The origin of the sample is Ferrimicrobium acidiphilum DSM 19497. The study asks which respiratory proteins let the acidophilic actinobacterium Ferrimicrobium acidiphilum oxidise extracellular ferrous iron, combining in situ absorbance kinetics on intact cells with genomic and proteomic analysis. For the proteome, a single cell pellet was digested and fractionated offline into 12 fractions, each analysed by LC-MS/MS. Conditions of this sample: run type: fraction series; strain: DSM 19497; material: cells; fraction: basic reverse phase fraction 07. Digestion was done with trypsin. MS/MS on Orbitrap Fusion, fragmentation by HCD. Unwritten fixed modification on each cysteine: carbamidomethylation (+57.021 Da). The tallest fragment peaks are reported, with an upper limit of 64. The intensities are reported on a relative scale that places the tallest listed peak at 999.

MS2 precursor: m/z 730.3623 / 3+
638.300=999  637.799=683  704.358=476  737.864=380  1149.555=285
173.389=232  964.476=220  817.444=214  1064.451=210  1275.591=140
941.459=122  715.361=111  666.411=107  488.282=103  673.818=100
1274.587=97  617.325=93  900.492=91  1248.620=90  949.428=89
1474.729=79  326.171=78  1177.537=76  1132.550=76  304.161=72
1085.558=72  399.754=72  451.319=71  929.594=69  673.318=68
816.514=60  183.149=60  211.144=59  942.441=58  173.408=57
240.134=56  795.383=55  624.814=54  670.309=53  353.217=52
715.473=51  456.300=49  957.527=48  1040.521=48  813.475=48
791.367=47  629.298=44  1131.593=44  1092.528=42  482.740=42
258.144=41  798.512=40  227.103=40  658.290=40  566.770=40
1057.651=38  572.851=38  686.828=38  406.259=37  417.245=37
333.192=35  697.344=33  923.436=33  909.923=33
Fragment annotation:
704.36,y6
737.86,y13 2+
1149.56,y10
964.48,y8
817.44,y7
941.46,b10
715.36,b8
488.28,y4
617.33,y5
1248.62,y11
1474.73,y13
326.17,int PEV
304.16,y2
1085.56,y10-CH4SO
240.13,b3-H2O
795.38,y14 2+
624.81,y11 2+
353.22,b4-H2O
1040.52,b11
1092.53,y9
482.74,y8 2+
258.14,b3
227.10,int PE
658.29,int PEVGQM(+15.99)
566.77,y10-NH3 2+
417.25,y3
697.34,b8-H2O
923.44,b10-H2O
909.92,y17 2+
Candidate sequences:
* VASISAADPEVGQM(+15.99)ISEAIER 0.99
Calculated mass: 2188.0682 Da | Bonds covered: 14 of 20 | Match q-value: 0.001 | Measured neutral mass: 2188.065 Da | Stretches of unproven order: V1-S3, S5-A7, P9-E10, E20-R21